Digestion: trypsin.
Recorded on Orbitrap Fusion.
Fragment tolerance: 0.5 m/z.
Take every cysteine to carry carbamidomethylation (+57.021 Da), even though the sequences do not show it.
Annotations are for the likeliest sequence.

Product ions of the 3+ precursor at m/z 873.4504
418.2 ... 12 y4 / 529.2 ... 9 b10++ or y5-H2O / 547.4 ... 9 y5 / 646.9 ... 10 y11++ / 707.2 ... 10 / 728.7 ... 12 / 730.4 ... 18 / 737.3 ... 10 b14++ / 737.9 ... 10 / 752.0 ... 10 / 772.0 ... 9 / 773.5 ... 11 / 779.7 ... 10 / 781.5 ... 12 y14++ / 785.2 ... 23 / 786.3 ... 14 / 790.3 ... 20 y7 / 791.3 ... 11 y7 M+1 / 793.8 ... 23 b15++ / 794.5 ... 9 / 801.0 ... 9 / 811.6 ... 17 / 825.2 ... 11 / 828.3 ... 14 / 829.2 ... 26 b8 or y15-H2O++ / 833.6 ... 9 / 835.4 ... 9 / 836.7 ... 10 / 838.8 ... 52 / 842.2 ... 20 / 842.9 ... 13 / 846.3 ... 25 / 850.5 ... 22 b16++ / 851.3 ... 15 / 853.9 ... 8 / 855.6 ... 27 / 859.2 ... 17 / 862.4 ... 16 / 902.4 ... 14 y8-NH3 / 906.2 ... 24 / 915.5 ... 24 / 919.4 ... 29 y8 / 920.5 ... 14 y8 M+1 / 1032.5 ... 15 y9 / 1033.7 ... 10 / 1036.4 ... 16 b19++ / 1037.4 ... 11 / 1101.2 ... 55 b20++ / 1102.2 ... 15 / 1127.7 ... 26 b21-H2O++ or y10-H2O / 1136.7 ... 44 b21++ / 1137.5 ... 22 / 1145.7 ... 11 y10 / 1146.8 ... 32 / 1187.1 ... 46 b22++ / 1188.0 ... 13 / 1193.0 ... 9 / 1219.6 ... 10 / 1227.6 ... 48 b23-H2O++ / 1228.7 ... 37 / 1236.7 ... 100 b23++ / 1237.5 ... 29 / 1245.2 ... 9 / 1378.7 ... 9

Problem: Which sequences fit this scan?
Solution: KQNTANDGDIVVAFLLENEEATVK
Probability: 99%